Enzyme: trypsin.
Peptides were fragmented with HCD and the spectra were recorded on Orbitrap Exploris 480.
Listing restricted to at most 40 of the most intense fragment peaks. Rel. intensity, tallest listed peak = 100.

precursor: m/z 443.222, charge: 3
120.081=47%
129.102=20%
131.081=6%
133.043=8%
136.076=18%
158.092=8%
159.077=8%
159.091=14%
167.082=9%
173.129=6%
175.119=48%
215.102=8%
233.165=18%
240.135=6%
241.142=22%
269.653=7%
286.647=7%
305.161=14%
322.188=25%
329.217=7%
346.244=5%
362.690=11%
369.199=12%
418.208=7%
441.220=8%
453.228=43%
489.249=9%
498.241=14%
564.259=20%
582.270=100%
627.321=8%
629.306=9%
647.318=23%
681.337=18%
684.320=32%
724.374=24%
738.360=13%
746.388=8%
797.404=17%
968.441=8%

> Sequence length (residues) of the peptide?
Residues: 11.

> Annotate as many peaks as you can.
y1 175.119
y2 322.188
y3 453.228
y4 582.270
y5 681.337
y6 738.360
b3 329.217
b4 489.249
b6 647.318
b7 746.388
y1-NH3 158.092
y2-NH3 305.161
y4-H2O 564.259
b5-H2O++ 286.647
b6-H2O 629.306
internal-TG-CO 131.081
internal-TG 159.077
Imm-F 120.081
Imm-C(cam) 133.043

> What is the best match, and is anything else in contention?
KTVC(+57.02)TGVEMFR [confident]

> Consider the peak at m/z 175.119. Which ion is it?
m/z 175.119, ion y1, the last residue (R), charge 1+.